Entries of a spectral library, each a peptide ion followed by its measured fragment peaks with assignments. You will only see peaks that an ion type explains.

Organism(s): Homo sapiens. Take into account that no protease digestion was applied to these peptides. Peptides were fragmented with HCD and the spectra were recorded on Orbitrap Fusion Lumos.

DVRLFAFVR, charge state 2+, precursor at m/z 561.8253
948.534,7 = b8
920.533,3 = a8
891.527,4 = y7-NH3
849.467,9 = b7
752.445,9 = y6
702.395,3 = b6
639.362,6 = y5
553.313,4 = parent-NH3(2+)
552.823,2 = parent-H2O(2+)
504.311,100 = y8(2+)
495.802,2 = y8-NH3(2+)
492.293,4 = y4
475.271,5 = y4-NH3
467.261,2 = b4-NH3
454.777,4 = y7(2+)
446.263,3 = y7-NH3(2+)
371.204,2 = b3
354.178,2 = b3-NH3
215.103,2 = b2
187.108,6 = a2
175.119,11 = y1
158.092,2 = y1-NH3
120.081,10 = immonium F
Conf.: secure, 99%

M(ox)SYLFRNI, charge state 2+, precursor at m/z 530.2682
928.439,5 = b7
912.493,43 = y7
894.482,5 = y7-H2O
825.461,77 = y6
662.398,100 = y5
549.314,95 = y4
521.755,15 = parent-NH3(2+)
521.259,5 = parent-H2O(2+)
498.268,12 = parent-CH4SO(2+)
447.745,11 = y7-H2O(2+)
402.246,24 = y3
398.138,38 = b3
380.127,8 = b3-H2O
334.139,10 = b3-CH4SO
261.159,8 = int. LF
235.074,34 = b2
233.165,5 = int. LF-CO
229.118,6 = y2-NH3
207.080,24 = a2
171.076,6 = b2-CH4SO
136.076,22 = immonium Y
132.102,6 = y1
120.081,12 = immonium F
Conf.: secure, 99%